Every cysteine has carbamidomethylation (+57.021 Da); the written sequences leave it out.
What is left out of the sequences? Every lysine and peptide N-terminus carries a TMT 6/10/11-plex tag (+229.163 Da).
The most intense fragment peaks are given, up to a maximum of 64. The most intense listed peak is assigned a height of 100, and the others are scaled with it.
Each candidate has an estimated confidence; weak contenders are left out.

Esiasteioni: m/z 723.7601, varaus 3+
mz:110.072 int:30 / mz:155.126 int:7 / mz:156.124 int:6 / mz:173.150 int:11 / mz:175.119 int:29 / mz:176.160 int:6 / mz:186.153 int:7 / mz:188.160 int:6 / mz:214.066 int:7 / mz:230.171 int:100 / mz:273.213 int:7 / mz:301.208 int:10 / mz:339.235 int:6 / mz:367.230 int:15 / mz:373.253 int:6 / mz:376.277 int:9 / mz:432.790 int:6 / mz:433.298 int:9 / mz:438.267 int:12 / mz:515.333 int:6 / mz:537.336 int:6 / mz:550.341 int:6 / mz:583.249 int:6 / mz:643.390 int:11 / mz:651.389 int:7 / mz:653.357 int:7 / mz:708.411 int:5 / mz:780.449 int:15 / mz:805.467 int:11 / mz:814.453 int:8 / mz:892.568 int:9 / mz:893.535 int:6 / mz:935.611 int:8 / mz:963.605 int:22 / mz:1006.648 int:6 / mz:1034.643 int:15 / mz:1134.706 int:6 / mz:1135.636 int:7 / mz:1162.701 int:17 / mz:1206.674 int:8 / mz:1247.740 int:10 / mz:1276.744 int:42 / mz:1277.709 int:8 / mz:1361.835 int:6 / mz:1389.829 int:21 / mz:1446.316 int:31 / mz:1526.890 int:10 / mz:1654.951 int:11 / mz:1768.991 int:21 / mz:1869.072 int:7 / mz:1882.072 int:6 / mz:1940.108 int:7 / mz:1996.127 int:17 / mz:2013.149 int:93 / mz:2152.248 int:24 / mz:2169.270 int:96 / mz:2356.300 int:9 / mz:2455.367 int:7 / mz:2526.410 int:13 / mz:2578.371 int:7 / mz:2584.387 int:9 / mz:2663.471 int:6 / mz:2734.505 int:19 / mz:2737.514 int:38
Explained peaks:
175.119: y1
515.333: y4
643.390: y5
780.449: y6
893.535: y7
1135.636: y9
1206.674: y10
1277.709: y11
1869.072: y14
301.208: b1
373.253: b3 2+
892.568: b4
963.605: b5
1034.643: b6
1162.701: b7
1276.744: b8
1389.829: b9
1526.890: b10
1654.951: b11
1768.991: b12
1882.072: b13
273.213: a1
935.611: a5
1006.648: a6
1134.706: a7
1361.835: a9
2169.270: prec
110.072: imm(H)
230.171: cleaved tag
Potential peptides: {"ASKFAAQNLHQNLIR": "99%"}
Formula: C91[13C]8H163N27[15N]2O25 | Monoisotopic mass: 2168.2584 Da | Matched intensity: 55% | Source protein: Integrin-linked kinase-associated serine/threonine phosphatase 2C (ILKAP, Q9H0C8) | Species: Homo sapiens | Precursor neutral mass: 2168.258 Da | Order not shown by the fragments: S2-K3

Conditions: Sample organism: Homo sapiens. The sample: strain: iPSC line with NKX2-1 GFP and SFTPC tdTomato reporters; material: iPSC-derived alveolar epithelial type 2 cells; genotype: doxycycline-inducible KRAS G12D in AAVS1; extract: whole proteome; tmt mix: doxycycline vs vehicle. The digesting enzyme was trypsin. Note that the instrument was Q Exactive HF-X. Fragment m/z values are singly charged equivalents where a charge could be assigned, and as recorded otherwise.